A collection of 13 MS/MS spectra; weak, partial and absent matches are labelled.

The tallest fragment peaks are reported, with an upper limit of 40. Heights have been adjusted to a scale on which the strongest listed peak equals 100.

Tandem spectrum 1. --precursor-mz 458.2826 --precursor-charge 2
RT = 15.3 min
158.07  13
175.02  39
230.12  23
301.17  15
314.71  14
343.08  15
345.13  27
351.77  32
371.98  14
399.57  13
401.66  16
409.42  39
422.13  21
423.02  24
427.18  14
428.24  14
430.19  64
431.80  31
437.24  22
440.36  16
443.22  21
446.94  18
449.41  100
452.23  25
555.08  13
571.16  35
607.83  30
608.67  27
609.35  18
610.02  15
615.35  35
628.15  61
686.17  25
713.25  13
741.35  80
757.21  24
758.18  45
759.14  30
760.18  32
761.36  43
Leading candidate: [TMT6plex]-AAAQGLR - 0.75
Explained peaks:
y1+ 175.02
y3+ 345.13
y6+ 615.35
b1+ 301.17
b3+ 443.22
b4+ 571.16
b5+ 628.15
b6+ 741.35
y1-NH3+ 158.07
p-H2O++ 449.41

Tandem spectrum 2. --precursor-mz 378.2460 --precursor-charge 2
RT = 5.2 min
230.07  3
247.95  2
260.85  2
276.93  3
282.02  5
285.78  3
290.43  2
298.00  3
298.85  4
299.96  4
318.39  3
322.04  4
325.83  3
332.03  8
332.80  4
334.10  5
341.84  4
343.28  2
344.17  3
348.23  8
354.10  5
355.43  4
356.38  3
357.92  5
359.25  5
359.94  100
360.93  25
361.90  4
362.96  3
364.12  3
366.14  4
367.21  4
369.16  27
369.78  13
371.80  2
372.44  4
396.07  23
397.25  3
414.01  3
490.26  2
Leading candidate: not identified

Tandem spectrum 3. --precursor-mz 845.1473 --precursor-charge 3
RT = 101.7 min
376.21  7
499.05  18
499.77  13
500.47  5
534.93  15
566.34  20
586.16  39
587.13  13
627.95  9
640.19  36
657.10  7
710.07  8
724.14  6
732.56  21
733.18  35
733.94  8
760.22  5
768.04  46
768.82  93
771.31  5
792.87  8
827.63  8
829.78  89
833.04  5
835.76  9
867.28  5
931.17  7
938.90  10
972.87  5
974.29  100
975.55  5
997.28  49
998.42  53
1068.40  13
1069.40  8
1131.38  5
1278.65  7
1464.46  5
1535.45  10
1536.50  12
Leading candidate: none found

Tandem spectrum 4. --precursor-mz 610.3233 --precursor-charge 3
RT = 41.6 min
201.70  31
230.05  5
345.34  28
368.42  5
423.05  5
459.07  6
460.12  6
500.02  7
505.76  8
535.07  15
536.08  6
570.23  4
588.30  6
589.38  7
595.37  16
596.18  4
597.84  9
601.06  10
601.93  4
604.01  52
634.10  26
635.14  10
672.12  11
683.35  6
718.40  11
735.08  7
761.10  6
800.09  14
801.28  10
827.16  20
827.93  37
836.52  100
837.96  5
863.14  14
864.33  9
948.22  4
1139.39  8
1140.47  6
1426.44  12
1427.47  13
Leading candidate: unknown

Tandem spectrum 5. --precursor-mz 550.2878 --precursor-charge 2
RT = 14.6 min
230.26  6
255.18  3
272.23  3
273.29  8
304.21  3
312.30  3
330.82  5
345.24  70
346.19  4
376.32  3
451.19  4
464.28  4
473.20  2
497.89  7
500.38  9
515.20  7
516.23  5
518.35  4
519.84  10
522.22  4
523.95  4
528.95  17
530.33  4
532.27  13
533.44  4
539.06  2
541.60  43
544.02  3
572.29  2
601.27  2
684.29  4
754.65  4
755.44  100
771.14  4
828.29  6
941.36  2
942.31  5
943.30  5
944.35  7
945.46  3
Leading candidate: [TMT6plex]-DPGGQSGPR - 0.85
Backbone bonds with an ion: 4 of 8; Protein match: Adhesion G protein-coupled receptor L1 (Adgrl1, E9Q3V9)
Explained peaks:
y2+ 272.23
y6+ 601.27
y8+ 755.44
b1+ 345.24
b5+ 684.29
b7+ 828.29
y2-NH3+ 255.18
p-H2O++ 541.60

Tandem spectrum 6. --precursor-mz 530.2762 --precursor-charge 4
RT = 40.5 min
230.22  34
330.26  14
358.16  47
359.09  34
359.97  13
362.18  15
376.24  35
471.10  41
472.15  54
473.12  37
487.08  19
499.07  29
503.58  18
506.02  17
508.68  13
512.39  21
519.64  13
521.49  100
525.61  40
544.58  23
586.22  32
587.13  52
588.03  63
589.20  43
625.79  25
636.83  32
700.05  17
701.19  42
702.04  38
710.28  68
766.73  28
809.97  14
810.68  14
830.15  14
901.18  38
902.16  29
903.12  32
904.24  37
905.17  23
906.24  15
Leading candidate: unidentified

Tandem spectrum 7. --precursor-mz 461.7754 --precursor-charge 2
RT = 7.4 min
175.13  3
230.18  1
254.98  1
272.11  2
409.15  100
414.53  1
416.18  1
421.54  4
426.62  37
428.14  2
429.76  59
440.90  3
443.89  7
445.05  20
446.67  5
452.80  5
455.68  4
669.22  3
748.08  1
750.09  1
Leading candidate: unidentified

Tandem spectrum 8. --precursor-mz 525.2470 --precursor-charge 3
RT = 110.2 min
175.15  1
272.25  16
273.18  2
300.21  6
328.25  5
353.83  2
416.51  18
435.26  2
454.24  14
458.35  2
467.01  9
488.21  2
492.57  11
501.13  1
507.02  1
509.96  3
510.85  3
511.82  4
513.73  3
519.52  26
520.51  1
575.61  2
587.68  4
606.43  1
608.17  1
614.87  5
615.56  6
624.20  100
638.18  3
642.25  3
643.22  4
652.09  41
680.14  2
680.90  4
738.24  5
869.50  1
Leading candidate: unknown

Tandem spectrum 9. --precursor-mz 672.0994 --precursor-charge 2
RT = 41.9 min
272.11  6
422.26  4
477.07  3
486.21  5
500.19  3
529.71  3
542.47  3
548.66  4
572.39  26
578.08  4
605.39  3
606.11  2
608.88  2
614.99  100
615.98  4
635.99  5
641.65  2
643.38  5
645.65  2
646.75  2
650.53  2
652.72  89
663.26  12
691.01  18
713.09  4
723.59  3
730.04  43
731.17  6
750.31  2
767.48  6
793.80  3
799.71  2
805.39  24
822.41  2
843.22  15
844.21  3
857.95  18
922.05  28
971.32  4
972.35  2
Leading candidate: no confident match

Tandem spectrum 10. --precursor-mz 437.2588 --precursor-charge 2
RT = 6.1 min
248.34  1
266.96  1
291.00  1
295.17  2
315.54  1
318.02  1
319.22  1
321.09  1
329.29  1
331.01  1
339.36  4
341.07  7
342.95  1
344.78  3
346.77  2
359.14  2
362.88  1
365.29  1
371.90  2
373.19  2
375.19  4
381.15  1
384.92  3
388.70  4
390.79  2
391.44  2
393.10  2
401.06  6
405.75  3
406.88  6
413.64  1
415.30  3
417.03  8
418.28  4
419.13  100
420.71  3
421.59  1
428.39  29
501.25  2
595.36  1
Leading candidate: no reliable match

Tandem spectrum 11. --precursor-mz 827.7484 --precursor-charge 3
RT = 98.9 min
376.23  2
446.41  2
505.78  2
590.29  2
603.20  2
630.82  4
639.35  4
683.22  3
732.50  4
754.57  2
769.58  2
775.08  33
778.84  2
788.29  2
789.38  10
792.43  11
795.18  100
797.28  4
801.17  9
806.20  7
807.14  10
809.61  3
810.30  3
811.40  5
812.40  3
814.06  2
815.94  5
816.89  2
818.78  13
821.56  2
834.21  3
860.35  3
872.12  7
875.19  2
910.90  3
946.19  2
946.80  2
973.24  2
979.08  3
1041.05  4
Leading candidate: [TMT6plex]-GAS[Phospho]VDRDLQEQLQAASISQR - 0.90
Backbone bonds with an ion: 5 of 19; Protein match: Rho guanine nucleotide exchange factor TIAM1 (Tiam1, Q60610)
Explained peaks:
y5+ 590.29
y8+ 860.35
y15++ 872.12
y17++ 979.08
b12++ 811.40
b14++ 910.90
b18-H3PO4++ 1041.05
p-H3PO4+++ 795.18

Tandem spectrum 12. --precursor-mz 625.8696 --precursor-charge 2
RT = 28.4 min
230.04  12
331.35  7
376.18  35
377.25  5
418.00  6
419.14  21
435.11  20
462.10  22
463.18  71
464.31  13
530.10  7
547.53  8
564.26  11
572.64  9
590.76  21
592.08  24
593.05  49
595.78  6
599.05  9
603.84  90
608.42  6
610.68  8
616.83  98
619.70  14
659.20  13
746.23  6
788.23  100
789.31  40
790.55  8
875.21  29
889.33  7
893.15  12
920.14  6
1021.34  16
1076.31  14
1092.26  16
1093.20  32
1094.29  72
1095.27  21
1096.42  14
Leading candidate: unknown

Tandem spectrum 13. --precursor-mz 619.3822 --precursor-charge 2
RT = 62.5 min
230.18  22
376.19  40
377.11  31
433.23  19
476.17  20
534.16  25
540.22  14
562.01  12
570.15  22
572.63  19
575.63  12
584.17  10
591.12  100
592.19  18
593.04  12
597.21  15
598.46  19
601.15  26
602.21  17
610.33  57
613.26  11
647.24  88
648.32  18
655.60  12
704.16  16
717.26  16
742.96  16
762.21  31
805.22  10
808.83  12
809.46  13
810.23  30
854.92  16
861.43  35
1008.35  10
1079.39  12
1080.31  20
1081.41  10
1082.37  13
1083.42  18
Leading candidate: unknown

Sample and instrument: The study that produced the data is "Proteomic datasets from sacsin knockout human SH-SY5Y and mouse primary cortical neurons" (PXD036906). The sample material stems from Mus musculus. Proteins were digested with trypsin. Peptide fragmentation: CID. Fragment m/z values are accurate only to about 0.5.